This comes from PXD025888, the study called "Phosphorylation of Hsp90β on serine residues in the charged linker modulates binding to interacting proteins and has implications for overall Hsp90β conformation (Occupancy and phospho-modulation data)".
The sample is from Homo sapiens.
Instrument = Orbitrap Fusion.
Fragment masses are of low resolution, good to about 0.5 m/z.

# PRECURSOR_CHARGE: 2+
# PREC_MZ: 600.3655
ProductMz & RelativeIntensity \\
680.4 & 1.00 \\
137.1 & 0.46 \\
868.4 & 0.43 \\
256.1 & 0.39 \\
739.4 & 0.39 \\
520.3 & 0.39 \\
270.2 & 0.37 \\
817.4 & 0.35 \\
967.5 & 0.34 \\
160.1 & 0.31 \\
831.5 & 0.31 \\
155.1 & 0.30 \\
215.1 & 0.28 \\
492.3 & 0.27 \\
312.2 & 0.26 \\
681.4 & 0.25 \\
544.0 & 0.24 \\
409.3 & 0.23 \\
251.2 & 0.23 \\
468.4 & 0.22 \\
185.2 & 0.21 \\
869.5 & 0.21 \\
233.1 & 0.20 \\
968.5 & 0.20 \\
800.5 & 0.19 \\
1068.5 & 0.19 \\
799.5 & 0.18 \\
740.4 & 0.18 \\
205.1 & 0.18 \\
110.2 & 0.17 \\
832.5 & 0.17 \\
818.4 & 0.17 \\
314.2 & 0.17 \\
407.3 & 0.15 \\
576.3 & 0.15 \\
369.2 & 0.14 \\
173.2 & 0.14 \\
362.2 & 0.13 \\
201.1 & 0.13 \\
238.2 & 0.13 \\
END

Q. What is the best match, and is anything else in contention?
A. LGVLHPDVITK[Label:13C(6)15N(2)] (confidence 0.99)

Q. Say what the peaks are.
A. y1 +K[Label:13C(6)15N(2)] = 155.1, y2 +T = 256.1, y3 +I = 369.2, y4 +V = 468.4, y6 +PD = 680.4, y7 +H = 817.4, y7^2+ = 409.3, y10^2+ +GVL = 544.0, b3 +LGV = 270.2, b5 +LH = 520.3, b8 +PDV = 831.5, y1-H2O = 137.1, y2-H2O = 238.2, y7-H2O = 799.5, y7-NH3 = 800.5, y10-H2O = 1068.5, a5 = 492.3, imm H = 110.2, y6 iso1 = 681.4, y7 iso1 = 818.4, b8 iso1 = 832.5

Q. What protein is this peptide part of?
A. Phenylalanine--tRNA ligase beta subunit (FARSB, Q9NSD9), residues 561 to 571.

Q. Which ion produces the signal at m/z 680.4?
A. The signal at m/z 680.4 is annotated y6: the last 6 residues (PDVITK), charge 1+.